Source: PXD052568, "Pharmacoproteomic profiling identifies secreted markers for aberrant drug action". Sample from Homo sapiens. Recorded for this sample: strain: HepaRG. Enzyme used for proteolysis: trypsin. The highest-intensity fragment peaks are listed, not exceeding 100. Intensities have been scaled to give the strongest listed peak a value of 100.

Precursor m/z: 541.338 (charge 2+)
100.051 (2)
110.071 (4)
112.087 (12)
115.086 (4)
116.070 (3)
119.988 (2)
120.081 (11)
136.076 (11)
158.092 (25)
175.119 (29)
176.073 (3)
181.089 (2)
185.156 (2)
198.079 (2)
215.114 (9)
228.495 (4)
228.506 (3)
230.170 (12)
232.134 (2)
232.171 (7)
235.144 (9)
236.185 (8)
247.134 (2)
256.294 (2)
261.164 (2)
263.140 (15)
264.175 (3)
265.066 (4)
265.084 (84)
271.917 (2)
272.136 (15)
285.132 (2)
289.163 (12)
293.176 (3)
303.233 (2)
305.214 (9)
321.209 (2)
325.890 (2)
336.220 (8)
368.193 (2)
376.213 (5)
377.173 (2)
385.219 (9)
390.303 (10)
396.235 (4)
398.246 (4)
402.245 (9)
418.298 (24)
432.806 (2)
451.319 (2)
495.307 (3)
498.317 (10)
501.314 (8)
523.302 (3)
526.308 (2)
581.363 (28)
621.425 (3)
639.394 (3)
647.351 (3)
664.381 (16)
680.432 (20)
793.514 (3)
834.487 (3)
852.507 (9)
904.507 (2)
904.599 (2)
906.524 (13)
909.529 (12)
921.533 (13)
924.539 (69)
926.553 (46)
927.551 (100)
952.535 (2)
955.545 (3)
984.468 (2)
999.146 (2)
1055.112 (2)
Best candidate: (tmtpro)-IYVLGGR
Match probability: 0.50
Other candidates: (tmtpro)-LYVIGGR [0.50]
Observed mass: 1080.661 Da
Peaks accounted for (top candidate): y1 175.119, b2 581.363, y1-17 158.092, b1 418.298, b3 680.432, y6 664.381, y3-17 272.136, immonium R-17 112.087, y3 289.163, immonium Y 136.076, a1 390.303, whole tag 305.214, y4-17 385.219, y2-17 215.114, y4 402.245, y5 501.314, y6-17 647.351, b4 793.514